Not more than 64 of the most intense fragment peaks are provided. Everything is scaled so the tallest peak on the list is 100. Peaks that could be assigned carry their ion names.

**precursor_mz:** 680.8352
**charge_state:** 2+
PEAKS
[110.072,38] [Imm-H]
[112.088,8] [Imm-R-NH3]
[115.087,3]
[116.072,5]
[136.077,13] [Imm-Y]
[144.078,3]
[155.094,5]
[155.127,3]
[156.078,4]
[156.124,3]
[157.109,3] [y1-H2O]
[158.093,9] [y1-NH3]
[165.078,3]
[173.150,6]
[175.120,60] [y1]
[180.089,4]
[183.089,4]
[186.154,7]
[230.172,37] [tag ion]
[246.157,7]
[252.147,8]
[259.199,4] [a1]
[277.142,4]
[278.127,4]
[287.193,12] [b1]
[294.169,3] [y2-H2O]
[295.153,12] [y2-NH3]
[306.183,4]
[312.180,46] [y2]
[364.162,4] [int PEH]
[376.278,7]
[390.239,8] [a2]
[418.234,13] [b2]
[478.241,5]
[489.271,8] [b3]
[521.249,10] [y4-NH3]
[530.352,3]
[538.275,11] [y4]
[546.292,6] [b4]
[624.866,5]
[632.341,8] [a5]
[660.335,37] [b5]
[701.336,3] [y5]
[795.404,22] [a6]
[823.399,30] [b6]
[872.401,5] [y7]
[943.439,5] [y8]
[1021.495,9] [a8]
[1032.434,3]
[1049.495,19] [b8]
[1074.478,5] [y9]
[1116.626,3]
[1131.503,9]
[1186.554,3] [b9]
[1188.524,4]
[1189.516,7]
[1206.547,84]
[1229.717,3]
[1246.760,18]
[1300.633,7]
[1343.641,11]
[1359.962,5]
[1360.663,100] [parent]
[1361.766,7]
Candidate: (tmt)-GMAGNYPEHR
How sure: 0.99
Modified residues: a TMT 6/10/11-plex tag on the N-terminus; Elemental formula: C55[13C]4H90N17[15N]O17S; Calculated mass: 1359.6557 Da; Error: +0.1 ppm; Matched intensity: 68%; Bonds covered: 8 of 9; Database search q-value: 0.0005; Organism: Cupriavidus necator; Stretches of unproven order: P7-E8

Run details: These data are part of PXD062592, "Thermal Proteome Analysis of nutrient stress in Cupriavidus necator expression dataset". The sample analysed here came from Cupriavidus necator H16. Conditions of this sample: strain: H16; material: cells. Protein cleavage by trypsin. Mass spectrometer used: Q Exactive. The software merged each recognised isotope cluster into one peak at charge 1.